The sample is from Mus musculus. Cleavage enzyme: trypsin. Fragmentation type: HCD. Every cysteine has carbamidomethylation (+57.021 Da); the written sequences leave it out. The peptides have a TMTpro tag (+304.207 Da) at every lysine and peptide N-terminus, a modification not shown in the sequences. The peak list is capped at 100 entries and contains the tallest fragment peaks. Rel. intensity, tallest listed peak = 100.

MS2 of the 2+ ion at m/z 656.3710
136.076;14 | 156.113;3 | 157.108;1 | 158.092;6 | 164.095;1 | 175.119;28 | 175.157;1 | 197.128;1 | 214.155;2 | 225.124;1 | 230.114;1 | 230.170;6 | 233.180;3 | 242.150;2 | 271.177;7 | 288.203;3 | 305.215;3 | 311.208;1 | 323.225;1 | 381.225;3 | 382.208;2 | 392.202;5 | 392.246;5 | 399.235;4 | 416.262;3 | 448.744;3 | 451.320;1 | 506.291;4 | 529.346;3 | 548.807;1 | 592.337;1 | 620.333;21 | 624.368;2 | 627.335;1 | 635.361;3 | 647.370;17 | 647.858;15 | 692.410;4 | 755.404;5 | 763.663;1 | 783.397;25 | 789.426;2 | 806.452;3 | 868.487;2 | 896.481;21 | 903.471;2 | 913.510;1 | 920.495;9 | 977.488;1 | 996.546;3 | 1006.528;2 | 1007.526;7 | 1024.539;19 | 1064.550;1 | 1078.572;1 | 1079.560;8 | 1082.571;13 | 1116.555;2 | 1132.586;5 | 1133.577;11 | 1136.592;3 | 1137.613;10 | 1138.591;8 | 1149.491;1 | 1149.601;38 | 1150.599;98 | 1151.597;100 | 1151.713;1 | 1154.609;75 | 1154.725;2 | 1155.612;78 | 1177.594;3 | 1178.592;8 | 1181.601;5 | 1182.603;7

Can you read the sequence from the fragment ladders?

At charge 2+, a precursor m/z of 656.3710 gives a neutral mass of 1310.727 Da.

The y ladder begins at 19.018 (water plus a proton) and is read from the C-terminus:
y1 175.119: +156.101 = R
y2 288.203: +113.084 = L/I
y3 416.262: +128.059 = Q
y4 529.346: +113.084 = L/I
y5 692.410: +163.064 = Y
y6 806.452: +114.042 = N
y7 920.495: +114.043 = N
MH+ minus the last y ion: 391.24 = S with the terminal +304.21

b ladder from the N-terminus, baseline proton = 1.007:
b1 392.246: +391.239 = S with the terminal +304.21
b2 506.291: +114.045 = N
b3 620.333: +114.042 = N
b4 783.397: +163.064 = Y
b5 896.481: +113.084 = L/I
b6 1024.539: +128.058 = Q
Beyond the last b ion, up to the whole peptide (MH+, less water): 269.19 = possibly L/I + R (order not shown)

The matching peptide is SNNYLQIR; 1310.727 Da is its calculated mass. The masses do not tell L from I, so that choice is not read from the ladders.

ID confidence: very high
Assignments: 175.12 = y(1), 288.20 = y(2), 416.26 = y(3), 529.35 = y(4), 692.41 = y(5), 806.45 = y(6), 920.50 = y(7), 392.25 = b(1), 506.29 = b(2), 620.33 = b(3), 783.40 = b(4), 896.48 = b(5), 1024.54 = b(6), 157.11 = y(1)-18, 158.09 = y(1)-17, 271.18 = y(2)-17, 399.24 = y(3)-17, 789.43 = y(6)-17, 903.47 = y(7)-17, 1006.53 = b(6)-18, 592.34 = a(3), 755.40 = a(4), 868.49 = a(5), 996.55 = a(6), 647.37 = parent-18^2, 647.86 = parent-17^2, 136.08 = imm. Y, 305.22 = tag ion